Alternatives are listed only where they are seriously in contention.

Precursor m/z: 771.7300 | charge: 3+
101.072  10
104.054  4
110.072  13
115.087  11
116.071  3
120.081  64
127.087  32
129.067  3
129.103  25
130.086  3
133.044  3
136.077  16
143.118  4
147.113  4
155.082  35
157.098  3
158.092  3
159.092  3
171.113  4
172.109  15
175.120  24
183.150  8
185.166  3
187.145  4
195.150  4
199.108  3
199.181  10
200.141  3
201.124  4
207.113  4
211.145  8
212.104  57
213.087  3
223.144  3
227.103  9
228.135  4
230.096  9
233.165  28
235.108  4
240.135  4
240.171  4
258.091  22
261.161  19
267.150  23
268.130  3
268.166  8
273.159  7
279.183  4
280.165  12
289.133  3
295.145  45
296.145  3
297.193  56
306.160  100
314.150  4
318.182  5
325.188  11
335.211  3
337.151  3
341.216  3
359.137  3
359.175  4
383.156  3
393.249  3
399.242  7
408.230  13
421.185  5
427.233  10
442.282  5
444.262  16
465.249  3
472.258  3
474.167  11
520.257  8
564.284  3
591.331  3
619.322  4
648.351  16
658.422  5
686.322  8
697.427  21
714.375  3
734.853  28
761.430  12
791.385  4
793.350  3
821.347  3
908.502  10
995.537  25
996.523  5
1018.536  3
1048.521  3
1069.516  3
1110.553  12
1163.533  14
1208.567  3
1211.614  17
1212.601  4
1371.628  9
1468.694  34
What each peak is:
104.05	immonium M
120.08	immonium F
127.09	a2
133.04	immonium C(cam)
143.12	int. GL-CO
155.08	b2
158.09	y1-NH3
171.11	int. GL
175.12	y1
183.15	int. LP-CO
207.11	int. SF-CO
211.15	int. LP
212.10	b3
230.10	int. PC(cam)-CO
233.17	int. LF-CO
235.11	int. SF
258.09	int. PC(cam)
261.16	int. LF
267.15	int. FF-CO
268.17	int. PGL
289.13	y2-NH3
295.15	int. FF
297.19	a4
306.16	y2
318.18	int. GLF
325.19	b4
359.14	int. PC(cam)T
408.23	int. LFF
421.19	y3
444.26	a5
465.25	int. GLFF
472.26	b5
474.17	int. PC(cam)TD
520.26	y4
591.33	a6
619.32	b6
648.35	y5
686.32	y11++
734.85	y12++
761.43	y6
791.39	y13++
908.50	y7
995.54	y8
1110.55	y9
1211.61	y10
1371.63	y11
1468.69	y12
Rank 1: GPGLFFILPC(cam)TDSFIKVDMR
How sure: 0.99
Modifications: carbamidomethylation on C10
Elemental formula: C107H165N25O28S2
Precursor mass error: -0.7 ppm
Bond coverage: 18 of 19
Protein match: Stomatin (STOM, P27105)
Position in protein: 78-97
Species: Homo sapiens

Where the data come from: Derived from Homo sapiens. The study maps proteome changes in primary human peripheral blood mononuclear cells upon inflammatory stimulation and subsequent dexamethasone treatment. This dataset holds the cytoplasmic protein fraction of untreated control cells from three donors, each analysed as four subsamples with two runs each. Conditions of this sample: material: peripheral blood mononuclear cells; treatment: untreated control; extract: cytoplasmic proteins; method: LC-MS/MS, Q Exactive. The proteins were cleaved with trypsin. Fragment ions were generated by HCD.